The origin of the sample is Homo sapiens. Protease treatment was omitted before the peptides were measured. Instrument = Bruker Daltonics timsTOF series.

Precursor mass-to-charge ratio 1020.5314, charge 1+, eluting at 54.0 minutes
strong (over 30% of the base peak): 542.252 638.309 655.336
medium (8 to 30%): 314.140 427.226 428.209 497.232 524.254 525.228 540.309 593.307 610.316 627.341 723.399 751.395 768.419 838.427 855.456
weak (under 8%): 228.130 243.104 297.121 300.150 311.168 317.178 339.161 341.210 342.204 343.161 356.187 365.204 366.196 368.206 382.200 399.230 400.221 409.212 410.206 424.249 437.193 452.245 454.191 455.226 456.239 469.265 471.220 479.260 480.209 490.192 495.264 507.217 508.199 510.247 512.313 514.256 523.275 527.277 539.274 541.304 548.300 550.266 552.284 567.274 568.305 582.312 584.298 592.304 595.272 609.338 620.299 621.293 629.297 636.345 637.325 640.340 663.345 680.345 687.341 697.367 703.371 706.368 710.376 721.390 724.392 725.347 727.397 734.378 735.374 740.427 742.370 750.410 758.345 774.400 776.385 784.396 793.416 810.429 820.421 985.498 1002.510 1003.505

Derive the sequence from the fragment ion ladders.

The precursor at m/z 1020.5314, charge 1+, has a neutral mass of 1019.524 Da.

b series, read from the N-terminus, starting from a proton (1.007):
b? 300.150: +299.143 = a stretch of undetermined residues
b? 428.209: +128.059 = Q
b? 542.252: +114.043 = N
b? 655.336: +113.084 = L/I
b? 768.419: +113.083 = L/I
b? 855.456: +87.037 = S
Between the last b ion and the whole peptide (MH+ - H2O): 147.06 = F

Sequence with mass gaps: [gap 299.143]QNLLSF. Mass does not tell L from I, so L stands for either.

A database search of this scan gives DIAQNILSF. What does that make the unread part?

DIA accounts for the 299.143 gap (calc. 299.148).
Peptide mass: 1019.529 Da (calculated).

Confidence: confident, 99%
Peak assignments: int NI at 228.130 | int QN at 243.104 | b3 at 300.150 | int AQN at 314.140 | int NIL at 341.210 | int QNI at 356.187 | y3 at 366.196 | a4 at 400.221 | b4-H2O at 410.206 | int IAQN at 427.226 | b4 at 428.209 | a5 at 514.256 | b5-H2O at 524.254 | b5-NH3 at 525.228 | b5 at 542.252 | y5 at 593.307 | a6 at 627.341 | b6-H2O at 637.325 | b6-NH3 at 638.309 | b6 at 655.336 | y6-H2O at 703.371 | y6 at 721.390 | a7 at 740.427 | b7-H2O at 750.410 | b7-NH3 at 751.395 | b7 at 768.419 | y7-H2O at 774.400 | b8-NH3 at 838.427 | b8 at 855.456 | precursor-H2O at 1002.510 | precursor-NH3 at 1003.505